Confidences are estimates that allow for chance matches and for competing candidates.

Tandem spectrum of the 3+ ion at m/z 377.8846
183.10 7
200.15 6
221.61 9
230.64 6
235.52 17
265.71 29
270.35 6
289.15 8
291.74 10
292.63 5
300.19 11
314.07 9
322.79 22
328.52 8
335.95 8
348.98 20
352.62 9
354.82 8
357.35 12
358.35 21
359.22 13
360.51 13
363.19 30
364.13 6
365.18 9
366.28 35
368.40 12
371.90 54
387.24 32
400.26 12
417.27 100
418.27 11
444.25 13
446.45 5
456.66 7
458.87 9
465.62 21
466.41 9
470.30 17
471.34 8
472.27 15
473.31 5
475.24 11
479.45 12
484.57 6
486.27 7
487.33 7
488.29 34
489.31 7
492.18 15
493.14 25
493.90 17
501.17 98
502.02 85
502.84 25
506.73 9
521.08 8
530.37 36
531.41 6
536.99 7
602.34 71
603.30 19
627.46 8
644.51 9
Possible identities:
1. [Delta:H(2)C(2)]-RGFTNINRK (prob. 0.80)
2. none of these (prob. 0.20)
Measured neutral mass: 1130.632 Da
Annotated peaks: [(417.27, "y3"), (602.34, "b5"), (371.90, "prec-H2O^3"), (530.37, "y4"), (488.29, "b4"), (387.24, "b3"), (265.71, "y4^2"), (322.79, "y5^2"), (358.35, "b6^2"), (603.30, "b5 13C"), (470.30, "b4-H2O"), (400.26, "y3-NH3"), (475.24, "y8^2"), (418.27, "y3 13C"), (471.34, "b4-H2O 13C"), (489.31, "b4 13C"), (183.10, "b1"), (531.41, "y4 13C")]

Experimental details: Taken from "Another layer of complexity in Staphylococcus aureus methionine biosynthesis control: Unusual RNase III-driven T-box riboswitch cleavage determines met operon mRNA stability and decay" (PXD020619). Sample origin: Staphylococcus aureus subsp. aureus str. Newman. Cleaved with trypsin. Fragmentation used: CID. Fragment tolerance: 0.5 m/z.